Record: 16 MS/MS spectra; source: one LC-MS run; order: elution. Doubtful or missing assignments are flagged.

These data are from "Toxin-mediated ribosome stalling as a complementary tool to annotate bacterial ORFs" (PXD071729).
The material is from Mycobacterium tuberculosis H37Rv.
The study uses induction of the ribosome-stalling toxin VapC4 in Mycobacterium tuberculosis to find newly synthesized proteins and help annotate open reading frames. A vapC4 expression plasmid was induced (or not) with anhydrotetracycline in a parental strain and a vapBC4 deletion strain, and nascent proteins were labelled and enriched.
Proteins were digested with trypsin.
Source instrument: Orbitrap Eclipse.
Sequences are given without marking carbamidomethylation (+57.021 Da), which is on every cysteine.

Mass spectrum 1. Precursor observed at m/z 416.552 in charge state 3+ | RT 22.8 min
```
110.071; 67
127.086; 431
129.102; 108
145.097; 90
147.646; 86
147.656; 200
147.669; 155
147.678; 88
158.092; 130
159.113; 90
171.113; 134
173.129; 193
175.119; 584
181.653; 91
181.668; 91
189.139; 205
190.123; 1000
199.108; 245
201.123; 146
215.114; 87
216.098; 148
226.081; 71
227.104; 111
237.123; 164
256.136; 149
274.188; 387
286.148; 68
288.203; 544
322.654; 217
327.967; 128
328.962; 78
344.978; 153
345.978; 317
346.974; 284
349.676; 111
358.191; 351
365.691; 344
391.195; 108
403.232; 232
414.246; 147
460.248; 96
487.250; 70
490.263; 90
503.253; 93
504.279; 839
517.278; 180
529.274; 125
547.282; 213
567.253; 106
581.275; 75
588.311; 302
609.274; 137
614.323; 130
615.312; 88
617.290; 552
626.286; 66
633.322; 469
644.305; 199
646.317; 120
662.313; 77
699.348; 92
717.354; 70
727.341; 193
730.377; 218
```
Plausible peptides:
- REKDDVTEVR with an M+1 precursor 99%
Measured neutral mass: 1246.634 Da (M+1 peak)
Matched peaks: 175.119 y1, 274.188 y2, 403.232 y3, 504.279 y4, 286.148 b2, 414.246 b3, 529.274 b4, 644.305 b5, 322.654 b5 2+, 158.092 y1-NH3, 487.250 y4-NH3, 256.136 b4-H2O 2+, 626.286 b5-H2O

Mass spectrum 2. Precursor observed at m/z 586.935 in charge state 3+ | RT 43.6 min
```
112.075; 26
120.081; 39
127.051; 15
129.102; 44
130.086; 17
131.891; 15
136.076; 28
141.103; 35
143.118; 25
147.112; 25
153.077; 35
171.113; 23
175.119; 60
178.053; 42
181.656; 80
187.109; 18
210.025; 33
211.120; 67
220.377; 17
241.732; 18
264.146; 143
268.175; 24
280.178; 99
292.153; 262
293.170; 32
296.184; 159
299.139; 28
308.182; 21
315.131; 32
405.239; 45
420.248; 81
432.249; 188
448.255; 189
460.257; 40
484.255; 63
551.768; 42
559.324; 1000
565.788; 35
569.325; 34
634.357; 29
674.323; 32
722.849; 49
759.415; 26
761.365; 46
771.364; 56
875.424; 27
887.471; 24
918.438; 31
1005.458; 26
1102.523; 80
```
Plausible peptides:
- IGGAENDPSFTADHAEK 90%
Measured neutral mass: 1757.783 Da | Termini: one end was not made by the enzyme
Matched peaks: 147.112 y1, 484.255 y4, 771.364 y7, 918.438 y8, 1005.458 y9, 1102.523 y10, 551.768 y10 2+, 171.113 b2, 129.102 y1-H2O, 130.086 y1-NH3, 143.118 a2, 120.081 imm. F

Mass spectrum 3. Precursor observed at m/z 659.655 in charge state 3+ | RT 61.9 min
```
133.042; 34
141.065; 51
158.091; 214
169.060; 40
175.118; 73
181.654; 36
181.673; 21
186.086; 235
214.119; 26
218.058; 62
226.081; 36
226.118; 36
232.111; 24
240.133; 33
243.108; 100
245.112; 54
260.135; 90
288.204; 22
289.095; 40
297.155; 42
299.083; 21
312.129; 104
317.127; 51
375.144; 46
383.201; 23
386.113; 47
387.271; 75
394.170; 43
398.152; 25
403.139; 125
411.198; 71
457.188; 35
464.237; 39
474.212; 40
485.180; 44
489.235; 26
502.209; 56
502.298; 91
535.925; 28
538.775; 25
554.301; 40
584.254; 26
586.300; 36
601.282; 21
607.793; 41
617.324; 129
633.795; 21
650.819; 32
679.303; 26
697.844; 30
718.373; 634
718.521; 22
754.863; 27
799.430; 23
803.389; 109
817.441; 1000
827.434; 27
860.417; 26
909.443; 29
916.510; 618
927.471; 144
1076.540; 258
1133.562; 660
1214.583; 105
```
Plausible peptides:
- GTVNPDVETHPPVIDCAR 40%
- RGTPDAIVVVRDADGNLR plus an iron(III) ion in place of three protons (+52.911 Da), site not determined 15%
Measured neutral mass: 1975.943 Da
Matched peaks, taking the likeliest candidate: 175.118 y1, 927.471 y8, 464.237 y8 2+, 754.863 y13 2+, 803.389 y14 2+, 860.417 y15 2+, 158.091 y1-NH3, 909.443 y8-H2O, 141.065 b2-H2O, 240.133 b3-H2O, 133.042 imm. C(cam)

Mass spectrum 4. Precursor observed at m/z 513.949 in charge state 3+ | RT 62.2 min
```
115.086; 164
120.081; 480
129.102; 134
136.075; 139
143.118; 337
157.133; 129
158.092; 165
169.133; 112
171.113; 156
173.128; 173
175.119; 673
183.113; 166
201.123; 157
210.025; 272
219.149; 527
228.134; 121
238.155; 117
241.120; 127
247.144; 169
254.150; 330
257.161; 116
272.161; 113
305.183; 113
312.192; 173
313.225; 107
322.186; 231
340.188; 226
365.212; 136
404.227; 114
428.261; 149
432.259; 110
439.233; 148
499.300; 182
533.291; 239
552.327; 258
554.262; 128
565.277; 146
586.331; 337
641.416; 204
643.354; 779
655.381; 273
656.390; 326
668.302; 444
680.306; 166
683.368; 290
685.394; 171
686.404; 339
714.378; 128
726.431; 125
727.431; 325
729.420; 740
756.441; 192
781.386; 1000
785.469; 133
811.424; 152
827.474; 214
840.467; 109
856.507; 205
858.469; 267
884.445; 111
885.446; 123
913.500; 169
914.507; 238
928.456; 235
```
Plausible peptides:
- INRPAMQPVDLTGK 75%
Measured neutral mass: 1538.825 Da
Matched peaks: 305.183 y3, 533.291 y5, 729.420 y7, 365.212 y7 2+, 228.134 b2, 552.327 b5, 683.368 b6, 811.424 b7, 129.102 y1-H2O, 201.123 y4-NH3 2+

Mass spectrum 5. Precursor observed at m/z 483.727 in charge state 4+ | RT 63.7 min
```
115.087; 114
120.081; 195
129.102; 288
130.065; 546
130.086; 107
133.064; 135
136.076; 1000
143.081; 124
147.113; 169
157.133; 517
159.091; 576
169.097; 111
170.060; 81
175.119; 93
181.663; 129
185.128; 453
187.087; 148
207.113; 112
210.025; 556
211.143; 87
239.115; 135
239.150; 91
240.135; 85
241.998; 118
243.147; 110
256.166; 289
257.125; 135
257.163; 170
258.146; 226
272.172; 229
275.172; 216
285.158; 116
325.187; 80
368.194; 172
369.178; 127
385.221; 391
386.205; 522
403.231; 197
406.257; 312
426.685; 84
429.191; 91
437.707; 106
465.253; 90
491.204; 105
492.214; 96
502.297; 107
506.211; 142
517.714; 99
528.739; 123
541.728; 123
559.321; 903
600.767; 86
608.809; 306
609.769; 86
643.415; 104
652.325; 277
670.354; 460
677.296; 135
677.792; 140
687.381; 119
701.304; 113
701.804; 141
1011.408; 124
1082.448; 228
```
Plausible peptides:
- LAAAWGGSGSEAYQGVQQK plus an aluminium ion in place of three protons (+23.958 Da), site not determined 90%
Measured neutral mass: 1930.879 Da
Matched peaks: 147.113 y1, 275.172 y2, 403.231 y3, 502.297 y4, 559.321 y5, 687.381 y6, 609.769 y11 2+, 185.128 b2, 256.166 b3, 1011.408 b11, 1082.448 b12, 129.102 y1-H2O, 130.086 y1-NH3, 257.163 y2-H2O, 258.146 y2-NH3, 385.221 y3-H2O, 386.205 y3-NH3, 670.354 y6-NH3, 528.739 y9-H2O 2+, 600.767 y11-H2O 2+, 701.304 y14-H2O 2+, 157.133 a2, 115.087 int(AA-CO), 143.081 int(AA), 257.125 int(QQ), 285.158 int(QGV), 136.076 imm. Y, 159.091 imm. W, 701.804 y14-H2O 2+ isotope

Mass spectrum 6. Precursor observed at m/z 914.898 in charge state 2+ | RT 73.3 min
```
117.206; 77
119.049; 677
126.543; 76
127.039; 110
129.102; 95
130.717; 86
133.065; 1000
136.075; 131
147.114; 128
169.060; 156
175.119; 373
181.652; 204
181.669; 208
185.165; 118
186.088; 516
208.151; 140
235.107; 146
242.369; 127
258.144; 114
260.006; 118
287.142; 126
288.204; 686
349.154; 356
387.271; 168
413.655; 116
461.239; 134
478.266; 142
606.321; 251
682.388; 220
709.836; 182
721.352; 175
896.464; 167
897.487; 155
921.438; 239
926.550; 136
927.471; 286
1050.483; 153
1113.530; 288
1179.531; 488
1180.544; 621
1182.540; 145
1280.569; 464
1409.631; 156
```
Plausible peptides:
- GQYAETEEEADQW[Dioxidation]LK 90%
Measured neutral mass: 1827.781 Da
Matched peaks: 147.114 y1, 478.266 y3, 606.321 y4, 721.352 y5, 921.438 y7, 1050.483 y8, 1179.531 y9, 1280.569 y10, 1409.631 y11, 186.088 b2, 349.154 b3, 129.102 y1-H2O, 461.239 y3-NH3, 169.060 b2-NH3, 136.075 imm. Y, 1180.544 y9 isotope

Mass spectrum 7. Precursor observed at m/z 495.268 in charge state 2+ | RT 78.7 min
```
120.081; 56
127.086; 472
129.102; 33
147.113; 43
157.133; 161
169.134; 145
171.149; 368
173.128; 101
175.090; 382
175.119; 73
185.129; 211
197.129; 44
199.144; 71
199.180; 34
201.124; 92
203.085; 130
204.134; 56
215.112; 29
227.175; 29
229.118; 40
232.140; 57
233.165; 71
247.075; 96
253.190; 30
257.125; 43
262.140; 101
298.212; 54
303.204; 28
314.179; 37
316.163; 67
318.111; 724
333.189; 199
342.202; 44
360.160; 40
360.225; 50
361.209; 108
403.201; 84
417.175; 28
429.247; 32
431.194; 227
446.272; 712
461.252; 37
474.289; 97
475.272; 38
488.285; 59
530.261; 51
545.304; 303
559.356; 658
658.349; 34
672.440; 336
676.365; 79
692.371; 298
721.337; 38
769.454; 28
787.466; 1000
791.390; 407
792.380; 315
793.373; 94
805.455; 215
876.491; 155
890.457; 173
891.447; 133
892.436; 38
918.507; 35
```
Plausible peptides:
- VVDW[Oxidation]LVDK 40%
Measured neutral mass: 988.521 Da
Matched peaks: 147.113 y1, 262.140 y2, 361.209 y3, 474.289 y4, 676.365 y5, 791.390 y6, 890.457 y7, 199.144 b2, 129.102 y1-H2O, 658.349 y5-H2O, 171.149 a2

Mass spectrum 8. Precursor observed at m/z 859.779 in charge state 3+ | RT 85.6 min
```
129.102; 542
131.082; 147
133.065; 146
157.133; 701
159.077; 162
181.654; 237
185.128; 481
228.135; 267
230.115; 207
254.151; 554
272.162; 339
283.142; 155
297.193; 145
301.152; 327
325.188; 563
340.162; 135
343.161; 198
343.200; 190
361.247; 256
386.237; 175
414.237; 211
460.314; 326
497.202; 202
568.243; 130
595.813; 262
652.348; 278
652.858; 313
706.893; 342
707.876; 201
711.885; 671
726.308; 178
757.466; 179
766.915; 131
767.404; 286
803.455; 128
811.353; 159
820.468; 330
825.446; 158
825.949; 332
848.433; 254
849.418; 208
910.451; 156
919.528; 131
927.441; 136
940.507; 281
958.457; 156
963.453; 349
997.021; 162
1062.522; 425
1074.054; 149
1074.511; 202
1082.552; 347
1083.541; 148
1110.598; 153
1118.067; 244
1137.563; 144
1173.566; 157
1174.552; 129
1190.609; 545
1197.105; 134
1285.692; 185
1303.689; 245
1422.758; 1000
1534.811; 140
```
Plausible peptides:
- ALSAAGN[Deamidated]GDAVVQPSGAGIHEVDVKIT 45%
- ALSAAGNGDAVVQ[Deamidated]PSGAGIHEVDVKIT 40%
Measured neutral mass: 2576.315 Da
Matched peaks, taking the likeliest candidate: 361.247 y3, 460.314 y4, 803.455 y7, 940.507 y8, 1422.758 y14, 711.885 y14 2+, 825.446 y16 2+, 1082.552 y22 2+, 1118.067 y23 2+, 1197.105 y25 2+, 185.128 b2, 272.162 b3, 343.200 b4, 414.237 b5, 766.915 y15-H2O 2+, 767.404 y15-NH3 2+, 1074.054 y22-NH3 2+, 254.151 b3-H2O, 325.188 b4-H2O, 811.353 b10-H2O, 1137.563 b13-H2O, 157.133 a2, 131.082 int(SA-CO), 159.077 int(SA), 228.135 int(VQ), 230.115 int(SAA), 343.161 int(GDAV)

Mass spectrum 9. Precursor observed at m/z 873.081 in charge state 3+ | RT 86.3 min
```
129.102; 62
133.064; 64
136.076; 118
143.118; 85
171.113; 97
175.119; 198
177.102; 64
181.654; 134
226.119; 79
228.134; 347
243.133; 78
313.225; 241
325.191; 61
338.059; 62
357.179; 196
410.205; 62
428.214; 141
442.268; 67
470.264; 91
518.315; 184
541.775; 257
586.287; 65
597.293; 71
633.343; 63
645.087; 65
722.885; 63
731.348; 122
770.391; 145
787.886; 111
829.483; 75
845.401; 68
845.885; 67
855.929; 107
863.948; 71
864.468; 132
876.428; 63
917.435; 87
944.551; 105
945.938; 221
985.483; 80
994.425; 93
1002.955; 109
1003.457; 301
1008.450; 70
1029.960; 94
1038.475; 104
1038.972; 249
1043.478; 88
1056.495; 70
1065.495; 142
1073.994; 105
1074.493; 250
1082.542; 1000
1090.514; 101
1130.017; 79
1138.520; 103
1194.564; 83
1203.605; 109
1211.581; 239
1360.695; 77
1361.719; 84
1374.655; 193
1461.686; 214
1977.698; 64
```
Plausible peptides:
- IGGLEAAN[Deamidated]GSGDISYEPTNHDLMVR 95%
Measured neutral mass: 2616.221 Da
Matched peaks: 175.119 y1, 518.315 y4, 633.343 y5, 770.391 y6, 985.483 y8, 1082.542 y9, 541.775 y9 2+, 1211.581 y10, 1374.655 y11, 1461.686 y12, 731.348 y12 2+, 787.886 y13 2+, 845.401 y14 2+, 917.435 y16 2+, 945.938 y17 2+, 1003.457 y18 2+, 1038.972 y19 2+, 1074.493 y20 2+, 171.113 b2, 228.134 b3, 470.264 b5, 1043.478 b12, 1194.564 y10-NH3, 597.293 y10-H2O 2+, 1029.960 y19-H2O 2+, 1130.017 y21-H2O 2+, 143.118 a2, 442.268 a5, 243.133 int(LE), 357.179 int(GGLE), 136.076 imm. Y

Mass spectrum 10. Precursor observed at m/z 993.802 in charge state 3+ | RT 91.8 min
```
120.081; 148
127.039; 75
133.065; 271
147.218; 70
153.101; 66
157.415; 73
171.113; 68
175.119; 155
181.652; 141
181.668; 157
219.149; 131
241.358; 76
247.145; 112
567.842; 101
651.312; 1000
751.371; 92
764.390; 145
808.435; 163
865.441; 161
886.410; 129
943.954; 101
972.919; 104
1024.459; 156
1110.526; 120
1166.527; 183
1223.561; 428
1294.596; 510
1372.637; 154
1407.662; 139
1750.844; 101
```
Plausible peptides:
- FVYTSSNSVVMGGQNIAGGDETLPYTDR with an M+1 precursor 90%
Measured neutral mass: 2978.384 Da (M+1 peak)
Matched peaks: 175.119 y1, 651.312 y5, 764.390 y6, 865.441 y7, 1166.527 y10, 1223.561 y11, 1294.596 y12, 1407.662 y13, 247.145 b2, 886.410 b8, 219.149 a2, 120.081 imm. F

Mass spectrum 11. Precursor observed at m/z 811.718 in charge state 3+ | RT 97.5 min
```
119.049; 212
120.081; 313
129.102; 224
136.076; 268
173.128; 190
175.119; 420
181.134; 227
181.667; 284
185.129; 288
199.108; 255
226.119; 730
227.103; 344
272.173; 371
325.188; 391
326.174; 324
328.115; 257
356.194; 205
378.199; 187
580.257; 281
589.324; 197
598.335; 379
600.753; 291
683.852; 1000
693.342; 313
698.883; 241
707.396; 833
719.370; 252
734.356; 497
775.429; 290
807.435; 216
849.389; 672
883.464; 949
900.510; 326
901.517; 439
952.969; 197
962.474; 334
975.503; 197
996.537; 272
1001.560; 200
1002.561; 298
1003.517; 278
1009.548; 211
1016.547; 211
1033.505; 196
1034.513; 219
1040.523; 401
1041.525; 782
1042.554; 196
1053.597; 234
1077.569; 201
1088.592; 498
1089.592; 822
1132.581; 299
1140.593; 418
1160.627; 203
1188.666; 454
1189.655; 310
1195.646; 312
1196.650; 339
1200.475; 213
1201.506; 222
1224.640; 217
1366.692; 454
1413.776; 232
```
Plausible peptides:
- ANGCPDGTLENAVVALDGGANYPR with an M+2 precursor 90%
Measured neutral mass: 2432.132 Da (M+2 peak)
Matched peaks: 175.119 y1, 272.173 y2, 734.356 y7, 849.389 y8, 962.474 y9, 1033.505 y10, 1132.581 y11, 1200.475 b12, 136.076 imm. Y, 1034.513 y10 isotope

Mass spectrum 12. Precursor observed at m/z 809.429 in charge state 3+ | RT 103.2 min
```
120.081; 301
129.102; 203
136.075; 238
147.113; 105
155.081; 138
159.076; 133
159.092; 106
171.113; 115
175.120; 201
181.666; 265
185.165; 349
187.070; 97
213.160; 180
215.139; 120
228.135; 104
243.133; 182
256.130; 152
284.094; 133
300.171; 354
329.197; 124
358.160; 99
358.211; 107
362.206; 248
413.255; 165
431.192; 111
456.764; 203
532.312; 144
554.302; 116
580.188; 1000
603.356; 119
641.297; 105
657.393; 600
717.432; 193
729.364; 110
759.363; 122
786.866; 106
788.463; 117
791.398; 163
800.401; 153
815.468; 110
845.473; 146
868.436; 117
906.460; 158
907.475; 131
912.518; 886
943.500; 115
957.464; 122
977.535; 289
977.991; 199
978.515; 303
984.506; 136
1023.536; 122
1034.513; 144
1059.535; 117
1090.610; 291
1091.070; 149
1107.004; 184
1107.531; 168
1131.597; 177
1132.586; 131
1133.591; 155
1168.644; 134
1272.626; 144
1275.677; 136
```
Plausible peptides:
- LWLVTGGGLSVADDEPGTPAAASLK with an M+1 precursor 90%
Measured neutral mass: 2425.265 Da (M+1 peak)
Matched peaks: 147.113 y1, 657.393 y7, 329.197 y7 2+, 815.468 y9, 912.518 y10, 456.764 y10 2+, 300.171 b2, 413.255 b3, 129.102 y1-H2O, 1023.536 y11-H2O, 228.135 int(GGL), 256.130 int(PGT), 159.092 imm. W

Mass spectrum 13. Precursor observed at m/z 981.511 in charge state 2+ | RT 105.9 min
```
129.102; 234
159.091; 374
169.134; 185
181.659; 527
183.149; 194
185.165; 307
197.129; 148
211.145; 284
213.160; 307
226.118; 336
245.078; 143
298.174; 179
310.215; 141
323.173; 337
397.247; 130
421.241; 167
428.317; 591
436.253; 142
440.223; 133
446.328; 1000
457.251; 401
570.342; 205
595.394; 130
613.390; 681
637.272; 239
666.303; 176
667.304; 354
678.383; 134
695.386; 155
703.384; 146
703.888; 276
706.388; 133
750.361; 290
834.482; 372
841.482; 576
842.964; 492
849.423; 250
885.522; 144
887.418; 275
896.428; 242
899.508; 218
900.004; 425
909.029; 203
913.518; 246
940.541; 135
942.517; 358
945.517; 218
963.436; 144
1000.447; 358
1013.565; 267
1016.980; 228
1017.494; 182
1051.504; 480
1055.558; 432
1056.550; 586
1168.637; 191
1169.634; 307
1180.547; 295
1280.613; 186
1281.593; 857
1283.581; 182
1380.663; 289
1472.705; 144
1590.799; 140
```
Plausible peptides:
- VLASPLVTEAMVLSTCNR with an M+1 precursor 99%
Measured neutral mass: 1961.007 Da (M+1 peak)
Matched peaks: 637.272 y5, 750.361 y6, 849.423 y7, 1051.504 y9, 1180.547 y10, 1281.593 y11, 1380.663 y12, 1590.799 y14, 213.160 b2, 963.436 y8-NH3, 185.165 a2

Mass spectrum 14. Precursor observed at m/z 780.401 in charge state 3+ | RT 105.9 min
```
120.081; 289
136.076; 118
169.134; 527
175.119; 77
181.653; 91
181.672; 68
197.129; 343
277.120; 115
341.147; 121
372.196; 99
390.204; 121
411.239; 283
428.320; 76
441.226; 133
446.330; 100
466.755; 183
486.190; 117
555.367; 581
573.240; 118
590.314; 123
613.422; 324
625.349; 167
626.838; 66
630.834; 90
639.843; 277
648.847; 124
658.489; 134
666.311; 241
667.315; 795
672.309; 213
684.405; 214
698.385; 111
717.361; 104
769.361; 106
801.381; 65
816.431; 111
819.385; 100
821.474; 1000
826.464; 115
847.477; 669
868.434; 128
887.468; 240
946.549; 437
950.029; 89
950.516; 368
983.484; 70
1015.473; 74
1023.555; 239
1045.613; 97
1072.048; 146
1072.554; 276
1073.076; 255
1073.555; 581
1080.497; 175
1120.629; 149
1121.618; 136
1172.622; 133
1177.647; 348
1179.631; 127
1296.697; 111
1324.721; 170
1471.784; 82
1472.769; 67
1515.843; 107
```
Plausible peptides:
- PVPAGDTMVFFGGIEPVALHER 99%
Measured neutral mass: 2338.181 Da
Matched peaks: 175.119 y1, 441.226 y3, 625.349 y5, 821.474 y7, 411.239 y7 2+, 950.516 y8, 1120.629 y10, 1177.647 y11, 1324.721 y12, 1471.784 y13, 1072.048 y20 2+, 197.129 b2, 769.361 b8, 868.434 b9, 466.755 y8-H2O 2+, 169.134 a2, 341.147 int(PAGD), 573.240 int(PAGDTM), 120.081 imm. F, 1072.554 y20 2+ isotope

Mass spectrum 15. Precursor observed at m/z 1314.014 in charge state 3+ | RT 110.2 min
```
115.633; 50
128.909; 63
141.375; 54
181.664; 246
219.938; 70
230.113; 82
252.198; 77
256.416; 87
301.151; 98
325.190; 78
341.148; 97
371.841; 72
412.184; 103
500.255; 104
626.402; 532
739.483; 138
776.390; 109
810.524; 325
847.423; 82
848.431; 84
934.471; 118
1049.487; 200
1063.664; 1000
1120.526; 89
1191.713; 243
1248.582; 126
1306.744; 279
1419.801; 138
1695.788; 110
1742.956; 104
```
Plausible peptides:
- RVEDLYASDAQFAAASPNEAITQAIDQPGVALPQLIR with an M+1 precursor 85%
Measured neutral mass: 3939.020 Da (M+1 peak)
Matched peaks: 626.402 y5, 739.483 y6, 810.524 y7, 1063.664 y10, 1191.713 y11, 1306.744 y12, 500.255 b4, 776.390 b6, 847.423 b7, 934.471 b8, 1049.487 b9, 1120.526 b10, 1248.582 b11, 1695.788 b16, 230.113 int(TQ), 301.151 int(TQA), 341.148 int(PNE), 412.184 int(PNEA), 848.431 b7 isotope

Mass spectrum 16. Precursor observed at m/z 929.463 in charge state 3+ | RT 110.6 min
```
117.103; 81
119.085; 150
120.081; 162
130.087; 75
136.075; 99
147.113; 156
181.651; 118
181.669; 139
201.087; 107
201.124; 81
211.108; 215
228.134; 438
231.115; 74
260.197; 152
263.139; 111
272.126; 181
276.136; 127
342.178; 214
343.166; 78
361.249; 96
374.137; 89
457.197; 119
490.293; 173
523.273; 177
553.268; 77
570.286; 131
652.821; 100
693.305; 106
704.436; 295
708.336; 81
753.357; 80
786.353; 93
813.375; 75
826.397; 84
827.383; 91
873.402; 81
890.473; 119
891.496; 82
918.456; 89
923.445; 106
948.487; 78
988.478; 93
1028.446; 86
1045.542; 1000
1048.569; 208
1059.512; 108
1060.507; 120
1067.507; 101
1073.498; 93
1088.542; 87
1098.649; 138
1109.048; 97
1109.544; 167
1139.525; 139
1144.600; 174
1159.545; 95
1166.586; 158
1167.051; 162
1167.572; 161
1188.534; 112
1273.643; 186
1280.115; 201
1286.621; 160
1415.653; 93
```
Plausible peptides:
- VQNLDVGDYIFQVEVPTEEVTEIK plus a sodium ion in place of a proton (+21.982 Da), site not determined 90%
Measured neutral mass: 2785.367 Da
Matched peaks: 147.113 y1, 260.197 y2, 490.293 y4, 948.487 y8, 1045.542 y9, 523.273 y9 2+, 1144.600 y10, 1273.643 y11, 1059.512 y18 2+, 1109.048 y19 2+, 1280.115 y22 2+, 228.134 b2, 342.178 b3, 570.286 b5, 1139.525 b10, 1286.621 b11, 130.087 y1-NH3, 211.108 b2-NH3, 553.268 b5-NH3, 923.445 precursor-H2O 3+, 201.124 int(VT), 272.126 int(DVG), 276.136 int(FQ), 120.081 imm. F, 136.075 imm. Y, 1109.544 y19 2+ isotope